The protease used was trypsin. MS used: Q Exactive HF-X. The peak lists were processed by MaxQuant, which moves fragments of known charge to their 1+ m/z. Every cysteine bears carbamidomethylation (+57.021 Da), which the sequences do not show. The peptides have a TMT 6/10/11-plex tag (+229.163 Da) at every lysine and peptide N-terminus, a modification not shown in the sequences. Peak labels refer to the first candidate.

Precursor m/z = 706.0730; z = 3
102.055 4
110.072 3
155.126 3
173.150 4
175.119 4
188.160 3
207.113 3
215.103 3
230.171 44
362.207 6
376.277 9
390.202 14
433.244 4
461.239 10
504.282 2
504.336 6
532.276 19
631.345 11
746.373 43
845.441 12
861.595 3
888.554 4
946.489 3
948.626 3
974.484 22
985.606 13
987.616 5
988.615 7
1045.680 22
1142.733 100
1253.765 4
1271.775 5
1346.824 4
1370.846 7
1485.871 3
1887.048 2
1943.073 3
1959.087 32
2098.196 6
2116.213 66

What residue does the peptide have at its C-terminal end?
Lysine [K].

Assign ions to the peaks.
{"376.28": "y1 +K", "504.34": "y2 +Q", "861.60": "y3 +K", "948.63": "y4 +S", "1045.68": "y5 +P", "1142.73": "y6 +P", "1271.78": "y7 +E", "1370.85": "y8 +V", "1485.87": "y9 +D", "390.20": "b1 +C", "461.24": "b2 +A", "532.28": "b3 +A", "631.35": "b4 +V", "746.37": "b5 +D", "845.44": "b6 +V", "974.48": "b7 +E", "1253.77": "y7-H2O", "362.21": "a1", "433.24": "a2", "504.28": "a3", "946.49": "a7", "2116.21": "precursor", "215.10": "internal VD", "102.06": "imm(E)", "230.17": "cleaved tag"}

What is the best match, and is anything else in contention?
1. CAAVDVEPPSKQK (0.99)

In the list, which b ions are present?
b1, b2, b3, b4, b5, b6 and b7.

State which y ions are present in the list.
y1, y2, y3, y4, y5, y6, y7, y8 and y9.